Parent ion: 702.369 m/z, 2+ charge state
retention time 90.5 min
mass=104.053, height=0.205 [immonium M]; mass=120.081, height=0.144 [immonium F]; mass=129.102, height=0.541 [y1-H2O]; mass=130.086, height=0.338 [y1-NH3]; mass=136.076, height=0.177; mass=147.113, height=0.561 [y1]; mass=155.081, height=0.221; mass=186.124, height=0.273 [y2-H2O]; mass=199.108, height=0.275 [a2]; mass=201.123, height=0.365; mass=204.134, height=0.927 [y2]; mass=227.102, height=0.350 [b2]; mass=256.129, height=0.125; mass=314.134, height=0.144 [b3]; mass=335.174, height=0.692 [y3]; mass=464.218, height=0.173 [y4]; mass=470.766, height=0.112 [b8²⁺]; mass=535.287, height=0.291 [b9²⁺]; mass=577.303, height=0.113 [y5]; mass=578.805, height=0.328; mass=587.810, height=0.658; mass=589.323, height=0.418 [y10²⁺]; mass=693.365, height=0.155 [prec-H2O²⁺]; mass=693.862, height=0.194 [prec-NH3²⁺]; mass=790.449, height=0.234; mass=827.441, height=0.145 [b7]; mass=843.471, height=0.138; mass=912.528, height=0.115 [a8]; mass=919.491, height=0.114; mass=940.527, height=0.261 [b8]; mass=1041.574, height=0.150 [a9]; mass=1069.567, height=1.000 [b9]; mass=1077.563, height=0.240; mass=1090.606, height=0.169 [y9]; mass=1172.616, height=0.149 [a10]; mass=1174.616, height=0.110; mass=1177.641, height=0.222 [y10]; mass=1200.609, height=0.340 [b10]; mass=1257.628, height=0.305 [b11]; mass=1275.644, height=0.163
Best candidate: PESPRFLLEMGK
How sure: 0.99
Formula: C63H102N16O18S | Bond coverage: 7 of 11 | Species: Mus musculus | Precursor neutral mass: 1402.723 Da | Specificity: one end was not made by the enzyme | Order taken from the database: P1-E2, P4-L7

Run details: Origin (species): Mus musculus. Recorded for this sample: strain: C57BL/10J; extract: SDS lysate, MED FASP LysC and trypsin digest. Proteolytic enzyme: trypsin. Acquisition: HCD on Q Exactive HF.